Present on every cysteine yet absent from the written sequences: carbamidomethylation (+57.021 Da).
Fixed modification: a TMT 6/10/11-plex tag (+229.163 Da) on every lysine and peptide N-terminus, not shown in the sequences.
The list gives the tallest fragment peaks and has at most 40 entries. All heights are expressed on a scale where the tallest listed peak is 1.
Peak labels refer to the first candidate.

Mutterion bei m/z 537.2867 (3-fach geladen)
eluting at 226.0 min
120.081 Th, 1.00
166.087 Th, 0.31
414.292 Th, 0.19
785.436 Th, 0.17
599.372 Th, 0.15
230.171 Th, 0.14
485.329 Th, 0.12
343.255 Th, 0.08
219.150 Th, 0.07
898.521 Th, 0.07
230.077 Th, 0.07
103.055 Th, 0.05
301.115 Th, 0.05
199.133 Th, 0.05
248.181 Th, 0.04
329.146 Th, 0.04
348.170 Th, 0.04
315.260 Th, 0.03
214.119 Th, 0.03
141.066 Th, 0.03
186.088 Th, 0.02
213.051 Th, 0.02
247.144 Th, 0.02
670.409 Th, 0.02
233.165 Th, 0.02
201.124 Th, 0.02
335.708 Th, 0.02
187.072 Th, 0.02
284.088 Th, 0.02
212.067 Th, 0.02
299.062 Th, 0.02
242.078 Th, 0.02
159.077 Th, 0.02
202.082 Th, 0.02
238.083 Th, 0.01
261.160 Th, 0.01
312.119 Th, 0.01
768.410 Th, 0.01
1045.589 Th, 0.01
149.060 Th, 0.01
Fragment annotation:
166.087: y1
343.255: b1
414.292: b2
485.329: b3
599.372: b4
670.409: b5
785.436: b6
898.521: b7
1045.589: b8
768.410: b6-NH3
315.260: a1
159.077: int AD-CO
186.088: int AN
187.072: int AD
202.082: int ND-CO
214.119: int VN
219.150: int FV-CO
230.077: int ND
233.165: int LF-CO
247.144: int FV
261.160: int LF
301.115: int NAD
329.146: int VND
120.081: Imm-F
230.171: whole tag
Proposed peptide: LAANADLFVNDAF [high]
Modifications: only the fixed ones
Chemical formula: C71[13C]4H113N16[15N]O22
Calculated mass: 1608.8351 Da
Cleavages seen: 9 of 12
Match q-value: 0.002
Measured neutral mass: 1608.838 Da
Cleavage: one end was not made by the enzyme

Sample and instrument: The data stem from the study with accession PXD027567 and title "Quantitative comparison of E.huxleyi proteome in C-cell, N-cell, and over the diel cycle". Sample organism: Emiliania huxleyi. Quantitative TMT proteomics of whole-cell Emiliania huxleyi proteome over a 24 hour light/dark cycle, and comparing calcifying C-cells with non-calcifying N-cells. The design samples time points across the diel cycle. Proteins were digested with trypsin. Precursors were fragmented using HCD; instrument: Q Exactive HF.